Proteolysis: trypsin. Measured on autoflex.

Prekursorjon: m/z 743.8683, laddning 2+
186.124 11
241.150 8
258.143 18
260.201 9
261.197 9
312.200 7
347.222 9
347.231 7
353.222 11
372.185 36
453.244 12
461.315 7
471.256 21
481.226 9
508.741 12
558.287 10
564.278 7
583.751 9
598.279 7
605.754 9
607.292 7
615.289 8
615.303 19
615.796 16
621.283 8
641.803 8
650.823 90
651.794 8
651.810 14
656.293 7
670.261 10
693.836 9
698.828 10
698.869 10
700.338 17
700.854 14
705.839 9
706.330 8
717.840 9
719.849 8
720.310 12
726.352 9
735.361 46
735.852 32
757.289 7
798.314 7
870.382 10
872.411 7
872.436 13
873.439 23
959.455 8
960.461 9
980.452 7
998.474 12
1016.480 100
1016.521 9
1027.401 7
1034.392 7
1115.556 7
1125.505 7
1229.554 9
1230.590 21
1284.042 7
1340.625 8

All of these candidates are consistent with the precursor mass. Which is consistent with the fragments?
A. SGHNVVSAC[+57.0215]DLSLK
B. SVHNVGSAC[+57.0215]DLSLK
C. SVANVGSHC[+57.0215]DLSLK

C: SVANVGSHC[+57.0215]DLSLK. A count of matched b and y ions gives 4 for A, 5 for B and 15 for C.

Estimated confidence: 99%
Fragment annotation: y2 (260.20), y3 (347.23), y6 (735.36), y7 (872.44), y8 (959.46), y9 (1016.48), y9^2 (508.74), y10 (1115.56), y10^2 (558.29), y12^2 (650.82), b3 (258.14), b4 (372.19), b5 (471.26), b7 (615.30), b13 (1340.63), y9-18 (998.47), y12-18^2 (641.80), b5-18 (453.24), b7-17 (598.28), b12-17^2 (605.75), y8+i (960.46)